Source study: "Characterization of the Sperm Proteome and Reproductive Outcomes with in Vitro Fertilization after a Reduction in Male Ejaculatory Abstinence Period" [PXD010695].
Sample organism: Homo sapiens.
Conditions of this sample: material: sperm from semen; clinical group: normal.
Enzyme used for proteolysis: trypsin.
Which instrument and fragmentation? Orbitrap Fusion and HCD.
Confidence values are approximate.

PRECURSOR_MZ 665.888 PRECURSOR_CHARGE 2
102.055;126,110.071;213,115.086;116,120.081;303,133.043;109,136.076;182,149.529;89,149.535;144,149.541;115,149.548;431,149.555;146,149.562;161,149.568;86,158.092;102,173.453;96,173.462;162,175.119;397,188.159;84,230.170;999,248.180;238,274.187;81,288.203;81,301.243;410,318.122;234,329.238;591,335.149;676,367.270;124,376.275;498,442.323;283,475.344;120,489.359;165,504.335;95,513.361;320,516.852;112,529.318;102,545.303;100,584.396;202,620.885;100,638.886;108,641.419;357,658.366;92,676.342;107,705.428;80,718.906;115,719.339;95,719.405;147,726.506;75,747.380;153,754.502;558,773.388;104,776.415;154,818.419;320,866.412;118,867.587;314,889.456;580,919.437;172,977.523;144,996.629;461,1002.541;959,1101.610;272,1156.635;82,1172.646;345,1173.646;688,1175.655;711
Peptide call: (tmt)-VLAAGLLEC(cam)R
Assignment confidence: secure
From protein: Tumor necrosis factor alpha-induced protein 8-like protein 1 (TNFAIP8L1, Q8WVP5) | Species: Homo sapiens | Neutral mass: 1329.761 Da
Assigned peaks: 175.119 y(1); 335.149 y(2); 747.380 y(6); 818.419 y(7); 889.456 y(8); 1002.541 y(9); 329.238 b(1); 442.323 b(2); 513.361 b(3); 584.396 b(4); 641.419 b(5); 754.502 b(6); 867.587 b(7); 996.629 b(8); 158.092 y(1)-NH3; 318.122 y(2)-NH3; 301.243 a(1); 726.506 a(6); 102.055 imm(E); 133.043 imm(C(cam)); 230.170 intact tag